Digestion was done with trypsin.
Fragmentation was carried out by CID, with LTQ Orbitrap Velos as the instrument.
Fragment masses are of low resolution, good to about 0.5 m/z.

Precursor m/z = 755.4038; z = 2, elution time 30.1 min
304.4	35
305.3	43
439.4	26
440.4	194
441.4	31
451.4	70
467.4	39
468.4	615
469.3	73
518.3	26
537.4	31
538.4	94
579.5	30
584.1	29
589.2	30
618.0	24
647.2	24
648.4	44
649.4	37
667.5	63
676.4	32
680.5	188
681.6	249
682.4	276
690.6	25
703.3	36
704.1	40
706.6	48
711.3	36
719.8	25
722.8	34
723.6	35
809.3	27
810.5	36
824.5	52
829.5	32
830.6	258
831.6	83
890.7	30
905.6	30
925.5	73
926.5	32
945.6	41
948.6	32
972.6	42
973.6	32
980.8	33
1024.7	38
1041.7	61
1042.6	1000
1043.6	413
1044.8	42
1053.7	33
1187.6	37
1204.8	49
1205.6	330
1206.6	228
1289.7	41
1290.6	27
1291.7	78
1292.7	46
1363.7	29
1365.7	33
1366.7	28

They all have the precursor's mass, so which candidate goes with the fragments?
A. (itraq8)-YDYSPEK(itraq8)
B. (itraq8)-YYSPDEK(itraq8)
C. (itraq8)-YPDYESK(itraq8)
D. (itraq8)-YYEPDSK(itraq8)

C ((itraq8)-YPDYESK(itraq8)).

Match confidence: 99%
Matched peaks: 440.4 a1 | 451.4 y1 | 468.4 b1 | 469.3 b1 M+1 | 537.4 a2 | 538.4 y2 | 667.5 y3 | 680.5 b3 | 830.6 y4 | 831.6 y4 M+1 | 945.6 y5 | 972.6 b5 | 973.6 b5 M+1 | 1024.7 y6-H2O | 1041.7 b6-H2O | 1042.6 y6 | 1043.6 y6 M+1